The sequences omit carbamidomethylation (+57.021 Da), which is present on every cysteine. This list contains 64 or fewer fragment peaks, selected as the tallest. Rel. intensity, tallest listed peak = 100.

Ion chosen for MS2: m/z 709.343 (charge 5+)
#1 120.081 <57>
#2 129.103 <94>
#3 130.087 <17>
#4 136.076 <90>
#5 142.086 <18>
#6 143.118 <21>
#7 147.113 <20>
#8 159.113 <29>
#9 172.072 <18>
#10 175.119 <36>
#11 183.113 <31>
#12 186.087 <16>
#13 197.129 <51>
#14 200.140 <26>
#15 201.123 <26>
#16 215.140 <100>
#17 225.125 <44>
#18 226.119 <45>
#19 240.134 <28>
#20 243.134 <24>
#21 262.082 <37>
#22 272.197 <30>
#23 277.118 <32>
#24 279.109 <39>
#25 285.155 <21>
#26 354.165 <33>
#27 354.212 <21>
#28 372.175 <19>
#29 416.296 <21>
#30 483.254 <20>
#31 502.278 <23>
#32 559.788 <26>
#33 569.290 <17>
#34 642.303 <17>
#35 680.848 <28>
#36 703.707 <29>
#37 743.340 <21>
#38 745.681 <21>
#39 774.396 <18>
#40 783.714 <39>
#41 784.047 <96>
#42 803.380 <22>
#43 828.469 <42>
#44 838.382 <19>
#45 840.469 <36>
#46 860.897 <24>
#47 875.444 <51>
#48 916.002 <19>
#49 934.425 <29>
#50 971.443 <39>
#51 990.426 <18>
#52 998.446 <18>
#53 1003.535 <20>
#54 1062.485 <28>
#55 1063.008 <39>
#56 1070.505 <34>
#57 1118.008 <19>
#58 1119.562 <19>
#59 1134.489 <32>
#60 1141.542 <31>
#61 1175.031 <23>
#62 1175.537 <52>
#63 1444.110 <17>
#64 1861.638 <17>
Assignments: 175.12 -> y1 | 416.30 -> y3 | 774.40 -> y6 | 875.44 -> y7 | 1003.54 -> y8 | 502.28 -> y8++ | 559.79 -> y9++ | 680.85 -> y11++ | 998.45 -> y16++ | 1062.49 -> y17++ | 1175.03 -> y19++ | 783.71 -> y19+++ | 243.13 -> b2 | 372.18 -> b3 | 642.30 -> b6 | 200.14 -> y3-NH3++ | 1118.01 -> y18-NH3++ | 225.13 -> b2-H2O | 354.17 -> b3-H2O | 215.14 -> a2 | 285.16 -> int NGI | 354.21 -> int PQK | 483.25 -> int PQKE | 120.08 -> immonium F | 136.08 -> immonium Y | 784.05 -> y19+++ M+1 | 1175.54 -> y19++ M+1
Peptide: ELEVNGIEFYPQKEFDEDLEDKTENDKIR (high, 90%)
Elemental formula: C155H236N38O57 | Backbone bonds with an ion: 13 of 28 | Protein: Neuronal-specific septin-3 (SEPTIN3, Q9UH03) | Neutral mass: 3541.679 Da | Residues whose order the peaks leave open: E1-L2, V4-G6, I7-Y10, P11-Q12, E14-D18, L19-E20, E24-D26, K27-I28

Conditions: The biological source of the sample is Homo sapiens. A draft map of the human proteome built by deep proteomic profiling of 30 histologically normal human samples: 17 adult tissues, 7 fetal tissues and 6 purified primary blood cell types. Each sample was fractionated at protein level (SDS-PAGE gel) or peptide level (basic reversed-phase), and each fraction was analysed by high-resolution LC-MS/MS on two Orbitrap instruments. Sample details: clinical group: histologically normal; time: adult; material: spinal cord; extract: SDS-PAGE gel protein fractionation; method: gel fractionation, LTQ Orbitrap Elite; fraction: 15. The protease here was trypsin. Fragmentation technique: HCD.